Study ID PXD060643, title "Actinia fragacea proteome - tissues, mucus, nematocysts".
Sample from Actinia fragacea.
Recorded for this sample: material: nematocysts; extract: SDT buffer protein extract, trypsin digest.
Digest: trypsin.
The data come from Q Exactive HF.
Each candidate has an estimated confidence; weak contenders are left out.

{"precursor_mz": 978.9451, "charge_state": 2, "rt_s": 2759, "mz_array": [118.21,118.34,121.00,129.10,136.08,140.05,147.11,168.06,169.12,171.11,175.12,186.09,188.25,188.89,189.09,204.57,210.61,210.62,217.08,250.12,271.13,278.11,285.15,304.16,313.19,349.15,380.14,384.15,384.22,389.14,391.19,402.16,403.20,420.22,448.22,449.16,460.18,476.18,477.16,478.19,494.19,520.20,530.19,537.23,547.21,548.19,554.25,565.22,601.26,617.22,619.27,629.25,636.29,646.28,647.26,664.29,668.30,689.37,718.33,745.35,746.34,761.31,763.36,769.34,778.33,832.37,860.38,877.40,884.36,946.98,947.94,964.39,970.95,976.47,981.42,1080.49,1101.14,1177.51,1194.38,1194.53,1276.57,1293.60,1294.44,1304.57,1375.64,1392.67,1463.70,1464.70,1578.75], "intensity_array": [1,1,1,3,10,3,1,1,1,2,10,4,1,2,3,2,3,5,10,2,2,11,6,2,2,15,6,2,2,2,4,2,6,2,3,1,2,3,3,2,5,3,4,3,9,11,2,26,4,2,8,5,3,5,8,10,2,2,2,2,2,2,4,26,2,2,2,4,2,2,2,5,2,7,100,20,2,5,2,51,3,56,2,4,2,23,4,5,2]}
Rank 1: SEYNAVVNVPDTNYSER - strong, 90%
Mods: none
Chemical formula: C83H125N23O32
Calculated mass: 1955.8861 Da
Precursor mass error: -5.3 ppm
Share of listed intensity explained: 84%
Cleavages seen: 15 of 16
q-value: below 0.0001
Protein: Heterogeneous nuclear ribonucleoprotein K-like (LOC116294627, A0A6P8HZM3)
Marked peaks: 136.08 is immonium Y | 171.11 is int. AV | 175.12 is y1 | 186.09 is int. NA | 189.09 is a2 | 217.08 is b2 | 250.12 is int. YN-28 | 278.11 is int. YN | 285.15 is int. NAV | 304.16 is y2 | 313.19 is int. VVN | 349.15 is int. YNA | 380.14 is b3 | 384.22 is int. NAVV | 391.19 is y3 | 448.22 is int. YNAV | 476.18 is b4-18 | 477.16 is b4-17 | 478.19 is int. EYNA | 494.19 is b4 | 537.23 is y4-17 | 547.21 is b5-18 | 548.19 is b5-17 | 554.25 is y4 | 565.22 is b5 | 636.29 is a6 | 646.28 is b6-18 | 647.26 is b6-17 | 664.29 is b6 | 668.30 is y5 | 745.35 is b7-18 | 746.34 is b7-17 | 763.36 is b7 | 769.34 is y6 | 860.38 is b8-17 | 877.40 is b8 | 884.36 is y7 | 964.39 is y8-17 | 976.47 is b9 | 981.42 is y8 | 1080.49 is y9 | 1177.51 is y10-17 | 1194.53 is y10 | 1276.57 is y11-17 | 1293.60 is y11 | 1375.64 is y12-17 | 1392.67 is y12 | 1463.70 is y13 | 1464.70 is y13 M+1